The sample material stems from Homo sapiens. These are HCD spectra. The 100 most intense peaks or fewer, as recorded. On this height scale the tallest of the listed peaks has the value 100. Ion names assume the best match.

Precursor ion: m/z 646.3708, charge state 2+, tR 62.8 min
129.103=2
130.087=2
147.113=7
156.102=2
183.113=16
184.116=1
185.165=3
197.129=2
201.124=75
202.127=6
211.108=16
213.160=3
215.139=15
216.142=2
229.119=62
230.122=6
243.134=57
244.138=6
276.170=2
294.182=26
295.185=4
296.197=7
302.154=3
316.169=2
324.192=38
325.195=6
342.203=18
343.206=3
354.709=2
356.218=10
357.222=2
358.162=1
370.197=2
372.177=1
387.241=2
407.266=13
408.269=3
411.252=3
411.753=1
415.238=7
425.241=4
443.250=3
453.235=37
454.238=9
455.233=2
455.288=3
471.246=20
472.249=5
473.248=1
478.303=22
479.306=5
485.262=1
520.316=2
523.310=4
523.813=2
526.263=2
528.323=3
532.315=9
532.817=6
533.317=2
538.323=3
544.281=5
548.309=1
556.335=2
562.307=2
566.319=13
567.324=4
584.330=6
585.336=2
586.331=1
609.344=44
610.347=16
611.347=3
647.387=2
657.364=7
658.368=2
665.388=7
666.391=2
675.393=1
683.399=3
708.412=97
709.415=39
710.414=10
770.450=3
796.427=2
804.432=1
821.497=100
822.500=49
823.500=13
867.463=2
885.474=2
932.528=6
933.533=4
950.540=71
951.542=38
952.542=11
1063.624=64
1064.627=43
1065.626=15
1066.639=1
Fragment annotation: 147.11 y1 +K, 294.18 y2 +F, 407.27 y3 +I, 478.30 y4 +A, 609.34 y5 +M, 708.41 y6 +V, 354.71 y6²⁺, 821.50 y7 +I, 411.25 y7²⁺, 950.54 y8 +E, 1063.62 y9 +L, 532.32 y9²⁺, 229.12 b2 +EV, 342.20 b3 +L, 471.25 b4 +E, 584.33 b5 +I, 683.40 b6 +V, 885.47 b8 +MA, 129.10 y1-H2O, 130.09 y1-NH3, 276.17 y2-H2O, 932.53 y8-H2O, 523.31 y9-H2O²⁺, 211.11 b2-H2O, 324.19 b3-H2O, 453.24 b4-H2O, 566.32 b5-H2O, 665.39 b6-H2O, 796.43 b7-H2O, 867.46 b8-H2O, 201.12 a2, 443.25 a4, 556.34 a5, 185.17 int(VL-CO), 213.16 int(VL), 215.14 int(LE-CO), 243.13 int(LE), 302.15 int(VMA), 316.17 int(MAI), 356.22 int(LEI), 415.24 int(IVMA), 455.29 int(VLEI), 202.13 a2 M+1, 216.14 int(LE-CO) M+1, 230.12 b2 M+1, 244.14 int(LE) M+1, 295.19 y2 M+1, 325.20 b3-H2O M+1, 343.21 b3 M+1, 357.22 int(LEI) M+1, 408.27 y3 M+1, 411.75 y7²⁺ M+1, 454.24 b4-H2O M+1, 472.25 b4 M+1, 473.25 b4 M+2, 479.31 y4 M+1, 523.81 y9-H2O²⁺ M+1, 532.82 y9²⁺ M+1, 533.32 y9²⁺ M+2, 567.32 b5-H2O M+1, 585.34 b5 M+1, 610.35 y5 M+1, 611.35 y5 M+2, 666.39 b6-H2O M+1, 709.42 y6 M+1, 710.41 y6 M+2, 822.50 y7 M+1, 823.50 y7 M+2, 933.53 y8-H2O M+1, 951.54 y8 M+1, 952.54 y8 M+2, 1064.63 y9 M+1, 1065.63 y9 M+2
Rank 1: EVLEIVMAIFK
How sure: 99%
Modifications: none | Chemical formula: C61H102N12O16S | Calculated mass: 1290.7257 Da | Precursor error: +1.0 ppm | Matched intensity: 94% | Protein: Recoverin (RCVRN, P35243) | Protein positions: 121-131 | Observed mass: 1290.727 Da | Residues whose order the peaks leave open: E1-V2